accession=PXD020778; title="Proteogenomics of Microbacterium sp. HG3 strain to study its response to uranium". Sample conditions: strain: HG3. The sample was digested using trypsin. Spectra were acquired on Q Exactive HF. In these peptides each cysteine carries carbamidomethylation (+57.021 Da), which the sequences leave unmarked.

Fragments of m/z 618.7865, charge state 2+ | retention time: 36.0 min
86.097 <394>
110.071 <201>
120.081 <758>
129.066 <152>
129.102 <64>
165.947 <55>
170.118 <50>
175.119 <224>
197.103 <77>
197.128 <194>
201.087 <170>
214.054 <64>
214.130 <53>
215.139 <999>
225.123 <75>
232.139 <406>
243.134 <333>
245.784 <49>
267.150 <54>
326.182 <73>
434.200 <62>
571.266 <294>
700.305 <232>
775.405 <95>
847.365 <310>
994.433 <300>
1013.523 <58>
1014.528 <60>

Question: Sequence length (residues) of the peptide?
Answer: Its length is 10 residues.

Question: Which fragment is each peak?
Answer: y1 +R = 175.119 | y2 +G = 232.139 | y4 +SD = 434.200 | y5 +H = 571.266 | y6 +E = 700.305 | y7 +F = 847.365 | y8 +F = 994.433 | b2 +EI = 243.134 | y2-18 = 214.130 | b2-18 = 225.123 | a2 = 215.139 | imm L/I = 86.097 | imm H = 110.071 | imm F = 120.081

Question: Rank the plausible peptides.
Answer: EIFFEHSDGR, firm, 99%

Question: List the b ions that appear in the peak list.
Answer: b2.

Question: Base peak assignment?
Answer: The identity of the m/z 215.139 peak is a2: the first 2 residues (EI), charge 1+, minus CO.